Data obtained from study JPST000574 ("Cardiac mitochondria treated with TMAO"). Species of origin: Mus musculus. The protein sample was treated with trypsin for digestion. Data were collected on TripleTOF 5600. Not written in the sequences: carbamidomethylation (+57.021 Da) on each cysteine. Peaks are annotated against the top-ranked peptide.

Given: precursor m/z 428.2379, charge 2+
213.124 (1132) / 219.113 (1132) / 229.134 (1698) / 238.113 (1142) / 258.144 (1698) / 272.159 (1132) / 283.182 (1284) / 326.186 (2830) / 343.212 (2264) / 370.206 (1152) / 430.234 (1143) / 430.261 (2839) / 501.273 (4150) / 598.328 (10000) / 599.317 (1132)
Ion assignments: y2-17 (229.13) | b3 (258.14) | y3-17 (326.19) | y3 (343.21) | y4 (430.23) | y5 (501.27) | y6 (598.33)
Sequence: SAVPASPAR (prob. 99%)
Modifications: none | Precursor mass error: +0.3 ppm | Matched intensity: 68% | Bonds covered: 4 of 8 | Protein: Distal membrane-arm assembly complex protein 1 (Dmac1, Q9CQ00) | Location: 31-39 | Order taken from the database: S1-V3, P7-R9